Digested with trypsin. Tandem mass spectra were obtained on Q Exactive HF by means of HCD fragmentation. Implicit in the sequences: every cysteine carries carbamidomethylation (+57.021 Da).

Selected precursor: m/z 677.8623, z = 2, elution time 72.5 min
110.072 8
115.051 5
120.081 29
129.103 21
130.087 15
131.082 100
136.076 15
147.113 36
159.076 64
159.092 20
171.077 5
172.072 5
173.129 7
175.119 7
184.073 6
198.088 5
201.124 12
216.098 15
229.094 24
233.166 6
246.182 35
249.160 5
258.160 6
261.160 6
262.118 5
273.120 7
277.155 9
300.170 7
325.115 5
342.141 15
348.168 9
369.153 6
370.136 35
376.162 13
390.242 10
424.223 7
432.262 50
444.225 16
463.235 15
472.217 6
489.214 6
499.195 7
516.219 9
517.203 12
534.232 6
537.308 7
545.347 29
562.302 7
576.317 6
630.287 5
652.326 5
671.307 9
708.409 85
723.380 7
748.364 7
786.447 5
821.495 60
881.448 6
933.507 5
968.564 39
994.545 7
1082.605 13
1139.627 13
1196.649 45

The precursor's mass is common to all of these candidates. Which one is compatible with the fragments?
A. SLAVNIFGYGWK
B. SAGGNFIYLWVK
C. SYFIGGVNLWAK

SAGGNFIYLWVK, option B.

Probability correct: 0.99
What each peak is: y1 147.11, y2 246.18, y3 432.26, y4 545.35, y5 708.41, y6 821.50, y7 968.56, y8 1082.61, y9 1139.63, y10 1196.65, b2 159.08, b3 216.10, b4 273.12, b6 534.23, y1-H2O 129.10, y1-NH3 130.09, b3-H2O 198.09, b5-H2O 369.15, b5-NH3 370.14, b6-H2O 516.22, b6-NH3 517.20, b7-NH3 630.29, a2 131.08, int. GG 115.05, int. GN 172.07, int. GGN 229.09, int. FI-CO 233.17, int. IY-CO 249.16, int. FI 261.16, int. NF 262.12, int. IY 277.16, int. LW 300.17, int. GGNF 376.16, int. IYL 390.24, int. FIY 424.22, int. YLW 463.24, int. FIYL 537.31, int. YLWV 562.30, int. IYLW 576.32, imm. F 120.08, imm. Y 136.08, imm. W 159.09